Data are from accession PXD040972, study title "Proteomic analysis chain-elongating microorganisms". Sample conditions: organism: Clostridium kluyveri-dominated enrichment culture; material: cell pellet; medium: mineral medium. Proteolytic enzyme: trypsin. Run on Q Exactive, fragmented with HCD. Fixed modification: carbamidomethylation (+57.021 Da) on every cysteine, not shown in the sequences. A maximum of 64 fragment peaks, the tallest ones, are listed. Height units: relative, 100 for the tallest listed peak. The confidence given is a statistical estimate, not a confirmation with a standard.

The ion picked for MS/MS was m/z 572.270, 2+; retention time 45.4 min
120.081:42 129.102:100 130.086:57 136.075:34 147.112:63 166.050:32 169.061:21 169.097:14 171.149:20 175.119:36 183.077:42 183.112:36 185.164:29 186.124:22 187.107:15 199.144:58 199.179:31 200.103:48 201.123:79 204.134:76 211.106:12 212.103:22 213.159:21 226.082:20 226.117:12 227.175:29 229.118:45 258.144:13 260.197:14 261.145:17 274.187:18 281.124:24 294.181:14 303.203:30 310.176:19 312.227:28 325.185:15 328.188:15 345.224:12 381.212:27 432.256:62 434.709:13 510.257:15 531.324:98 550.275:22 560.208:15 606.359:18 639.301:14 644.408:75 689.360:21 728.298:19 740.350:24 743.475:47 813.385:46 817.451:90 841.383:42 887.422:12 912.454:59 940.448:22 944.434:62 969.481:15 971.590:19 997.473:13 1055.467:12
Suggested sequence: AQGFTEESFK, 0.99
Modified residues: none; Molecular formula: C51H74N12O18; Calculated monoisotopic mass: 1142.5244 Da; Intensity explained: 25%; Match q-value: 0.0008; Residues the ladder does not order: A1-Q2
Assignments: 129.10 y1-H2O; 147.11 y1; 944.43 y8; 130.09 y1-NH3; 200.10 b2; 183.08 b2-NH3; 120.08 imm. F; 381.21 y3; 740.35 y6; 510.26 y4; 639.30 y5; 294.18 y2; 887.42 y7; 1055.47 y9-NH3